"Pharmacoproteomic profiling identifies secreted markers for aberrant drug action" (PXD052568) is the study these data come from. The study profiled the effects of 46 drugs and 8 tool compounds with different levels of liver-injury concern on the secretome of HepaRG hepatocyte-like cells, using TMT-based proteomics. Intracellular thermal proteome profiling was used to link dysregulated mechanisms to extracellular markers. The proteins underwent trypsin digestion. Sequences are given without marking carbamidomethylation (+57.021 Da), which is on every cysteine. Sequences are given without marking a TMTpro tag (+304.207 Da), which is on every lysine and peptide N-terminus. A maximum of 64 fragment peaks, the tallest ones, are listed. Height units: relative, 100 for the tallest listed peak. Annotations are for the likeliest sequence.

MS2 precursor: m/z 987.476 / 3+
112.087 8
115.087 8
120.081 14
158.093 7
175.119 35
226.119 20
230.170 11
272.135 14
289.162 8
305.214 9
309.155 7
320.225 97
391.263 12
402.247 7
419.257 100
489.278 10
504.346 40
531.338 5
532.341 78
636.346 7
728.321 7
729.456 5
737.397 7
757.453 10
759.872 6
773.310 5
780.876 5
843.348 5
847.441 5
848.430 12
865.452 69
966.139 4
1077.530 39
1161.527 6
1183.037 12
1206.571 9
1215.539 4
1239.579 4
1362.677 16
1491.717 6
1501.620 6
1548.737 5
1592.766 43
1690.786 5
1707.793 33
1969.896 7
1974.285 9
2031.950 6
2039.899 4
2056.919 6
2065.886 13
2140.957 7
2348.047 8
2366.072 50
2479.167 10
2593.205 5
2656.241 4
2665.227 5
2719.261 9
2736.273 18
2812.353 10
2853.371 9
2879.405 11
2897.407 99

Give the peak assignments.
y1 +R (175.119); y2 +N (289.162); y3 +L (402.247); y4 +S (489.278); y5 +F (636.346); y6 +T (737.397); y7 +Q (865.452); y9 +PD (1077.530); y10 +E (1206.571); y11 +R (1362.677); y12 +E (1491.717); y13 +T (1592.766); y14 +D (1707.793); y16 +FD (1969.896); y17 +S (2056.919); b1 +N (419.257); b2 +I (532.341); b4 +PQ (757.453); y1-17 (158.093); y2-17 (272.135); y7-18 (847.441); y7-17 (848.430); y17-17 (2039.899); b15-64 (2031.950); a1 (391.263); a2 (504.346); a4 (729.456); precursor-64^3 (966.139); int PQ (226.119); imm(R-17) (112.087); imm(F) (120.081); cleaved tag (305.214)

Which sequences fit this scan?
  NIPQM(+15.99)SFDDTEREPDQTFSLNR (prob. 0.99)

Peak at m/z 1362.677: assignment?
You are looking at y11 at m/z 1362.677, which corresponds to the last 11 residues (REPDQTFSLNR), charge 1+.